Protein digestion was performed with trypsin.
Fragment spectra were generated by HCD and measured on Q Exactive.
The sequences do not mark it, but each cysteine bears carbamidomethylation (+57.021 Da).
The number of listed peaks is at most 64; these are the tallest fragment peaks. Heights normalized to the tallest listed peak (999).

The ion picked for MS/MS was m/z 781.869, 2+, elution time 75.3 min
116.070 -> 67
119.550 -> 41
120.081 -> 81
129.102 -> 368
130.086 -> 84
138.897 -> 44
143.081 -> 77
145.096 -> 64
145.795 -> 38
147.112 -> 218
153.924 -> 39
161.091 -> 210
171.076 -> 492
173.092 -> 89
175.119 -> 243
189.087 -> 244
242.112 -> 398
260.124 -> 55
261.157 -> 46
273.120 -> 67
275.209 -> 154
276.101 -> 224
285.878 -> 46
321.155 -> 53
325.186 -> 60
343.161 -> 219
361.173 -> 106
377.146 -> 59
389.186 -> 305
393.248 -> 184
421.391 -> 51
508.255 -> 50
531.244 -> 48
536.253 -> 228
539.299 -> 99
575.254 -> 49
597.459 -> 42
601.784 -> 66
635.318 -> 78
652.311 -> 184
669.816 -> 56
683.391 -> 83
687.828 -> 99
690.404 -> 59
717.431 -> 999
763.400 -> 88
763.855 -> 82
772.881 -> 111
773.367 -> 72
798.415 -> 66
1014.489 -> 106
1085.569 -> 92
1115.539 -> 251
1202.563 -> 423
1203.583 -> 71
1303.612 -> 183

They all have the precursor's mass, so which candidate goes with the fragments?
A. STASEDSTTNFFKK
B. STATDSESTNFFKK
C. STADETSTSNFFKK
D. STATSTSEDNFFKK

D.

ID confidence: 99%
Fragment assignments: immonium F (120.081) | y_1-H2O (129.102) | y_1-NH3 (130.086) | int. TA-CO (145.096) | y_1 (147.112) | a_2 (161.091) | b_2-H2O (171.076) | int. TA (173.092) | b_2 (189.087) | b_3-H2O (242.112) | b_3 (260.124) | y_2 (275.209) | b_4-H2O (343.161) | b_4 (361.173) | int. DNF (377.146) | b_6-H2O (531.244) | y_10²⁺ (601.784) | y_11²⁺ (652.311) | y_5 (683.391) | y_12²⁺ (687.828) | prec-NH3²⁺ (773.367) | y_6 (798.415) | y_8 (1014.489) | y_9 (1115.539) | y_10 (1202.563) | y_11 (1303.612)